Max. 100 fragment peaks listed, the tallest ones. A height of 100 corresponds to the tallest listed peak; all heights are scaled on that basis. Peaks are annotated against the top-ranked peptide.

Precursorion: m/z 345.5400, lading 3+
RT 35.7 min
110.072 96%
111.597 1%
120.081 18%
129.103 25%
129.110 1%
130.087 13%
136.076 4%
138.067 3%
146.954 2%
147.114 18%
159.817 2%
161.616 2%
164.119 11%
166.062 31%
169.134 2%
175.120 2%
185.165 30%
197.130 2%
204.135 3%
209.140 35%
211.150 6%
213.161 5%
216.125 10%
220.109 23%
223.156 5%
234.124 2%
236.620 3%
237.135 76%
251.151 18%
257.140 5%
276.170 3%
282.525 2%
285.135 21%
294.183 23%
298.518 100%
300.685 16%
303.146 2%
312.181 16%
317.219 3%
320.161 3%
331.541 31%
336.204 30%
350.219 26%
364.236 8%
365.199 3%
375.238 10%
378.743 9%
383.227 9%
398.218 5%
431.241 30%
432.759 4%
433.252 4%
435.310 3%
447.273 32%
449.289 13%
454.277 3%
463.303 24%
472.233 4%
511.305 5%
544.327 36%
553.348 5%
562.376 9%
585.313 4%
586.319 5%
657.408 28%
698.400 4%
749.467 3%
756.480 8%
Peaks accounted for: {"147.114": "y1", "294.183": "y2", "431.241": "y3", "216.125": "y3++", "544.327": "y4", "657.408": "y5", "756.480": "y6", "378.743": "y6++", "447.273": "y7++", "298.518": "y7+++", "129.103": "y1-H2O", "130.087": "y1-NH3", "276.170": "y2-H2O", "251.151": "a2", "350.219": "a3", "364.236": "int ILH", "398.218": "int LHF", "463.303": "int HVIL", "511.305": "int ILHF", "110.072": "imm H", "120.081": "imm F"}
Possible sequences: {"[+42.0106]-VHVILHFK": 0.90}
Formula: C51H79N13O10
Monoisotopic mass: 1033.6073 Da
Precursor mass error: -8.8 ppm
Intensity explained: 54%
Organism: Homo sapiens
Measured neutral mass: 1033.598 Da
Stretches of unproven order: none

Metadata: The material is from Homo sapiens. The digesting enzyme was trypsin. The spectra were recorded with HCD fragmentation.